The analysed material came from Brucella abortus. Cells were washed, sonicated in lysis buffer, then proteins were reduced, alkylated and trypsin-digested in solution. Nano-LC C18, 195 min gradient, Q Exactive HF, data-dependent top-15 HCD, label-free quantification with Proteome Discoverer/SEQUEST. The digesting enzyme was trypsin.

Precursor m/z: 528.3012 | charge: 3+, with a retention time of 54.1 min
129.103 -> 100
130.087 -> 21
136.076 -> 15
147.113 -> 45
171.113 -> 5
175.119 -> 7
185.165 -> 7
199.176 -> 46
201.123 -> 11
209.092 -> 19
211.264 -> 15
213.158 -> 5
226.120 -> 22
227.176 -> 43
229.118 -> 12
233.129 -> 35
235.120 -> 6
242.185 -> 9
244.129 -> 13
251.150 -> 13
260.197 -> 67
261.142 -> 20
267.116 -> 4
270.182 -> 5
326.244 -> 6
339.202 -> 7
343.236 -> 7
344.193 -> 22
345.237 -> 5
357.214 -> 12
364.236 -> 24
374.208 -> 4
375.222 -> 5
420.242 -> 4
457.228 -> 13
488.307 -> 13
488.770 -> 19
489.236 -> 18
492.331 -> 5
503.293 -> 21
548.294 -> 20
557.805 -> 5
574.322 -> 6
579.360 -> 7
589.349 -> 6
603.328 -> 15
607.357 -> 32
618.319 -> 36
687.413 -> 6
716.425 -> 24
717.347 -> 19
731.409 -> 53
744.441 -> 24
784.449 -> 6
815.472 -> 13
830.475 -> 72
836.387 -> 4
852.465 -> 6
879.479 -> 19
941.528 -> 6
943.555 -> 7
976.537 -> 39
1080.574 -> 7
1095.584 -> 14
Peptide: DKLIHPYLDIDLK
Match probability: 99%
Mods: none | Calculated monoisotopic mass: 1581.8766 Da | Precursor error: +3.2 ppm | Share of listed intensity explained: 53% | Bonds covered: 10 of 12 | Protein's organism: Brucella abortus | Observed mass: 1581.882 Da | Order not shown by the fragments: D1-K2, I4-H5
Ions assigned:
| m/z | ion |
|---|---|
| 129.103 | y(1)-H2O |
| 260.197 | y(2) |
| 147.113 | y(1) |
| 976.537 | y(8) |
| 607.357 | b(5) |
| 716.425 | y(6) |
| 364.236 | int. LIH |
| 344.193 | b(6)-NH3 2+ |
| 226.120 | b(2)-H2O |
| 130.087 | y(1)-NH3 |
| 548.294 | b(9) 2+ |
| 717.347 | int. PYLDID |
| 488.770 | y(8) 2+ |
| 879.479 | y(7) |
| 489.236 | int. PYLD |
| 603.328 | y(5) |
| 136.076 | Y immonium |
| 1095.584 | b(9) |
| 488.307 | y(4) |
| 457.228 | int. LDID |
| 244.129 | b(2) |
| 357.214 | b(3) |
| 242.185 | y(2)-H2O |
| 339.202 | b(3)-H2O |
| 579.360 | a(5) |
| 589.349 | b(5)-H2O |
| 492.331 | int. KLIH |
| 375.222 | y(3) |
| 374.208 | int. PYL |
Probable second peptide in the scan: LLVLDSAGLR, charge 2, m/z 528.83; its peaks: y(1) 175.119, b(2) 227.176, b(3) 326.244, y(5) 503.293, y(6) 618.319, y(7) 731.409, y(8) 830.475, y(9) 943.555